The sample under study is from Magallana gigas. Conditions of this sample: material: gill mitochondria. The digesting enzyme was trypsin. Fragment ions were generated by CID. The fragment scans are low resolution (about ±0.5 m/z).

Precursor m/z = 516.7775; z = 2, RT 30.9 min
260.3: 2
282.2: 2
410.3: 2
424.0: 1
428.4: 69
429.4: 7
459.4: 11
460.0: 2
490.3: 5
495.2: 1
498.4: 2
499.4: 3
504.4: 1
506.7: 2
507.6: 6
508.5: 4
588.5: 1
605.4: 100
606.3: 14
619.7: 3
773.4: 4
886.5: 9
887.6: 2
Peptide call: DAFRDPALK
Confidence in the match: 99%
Lower-ranked matches: none
Modified residues: none; Chemical formula: C46H73N13O14; Precursor mass error: +0.4 ppm; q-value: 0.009; Observed mass: 1031.540 Da
Marked peaks: b5 605.4, y4 428.4, b5+i 606.3, y8²⁺ 459.4, b8 886.5, y4+i 429.4, b4 490.3, b7 773.4, b8+i 887.6, y2 260.3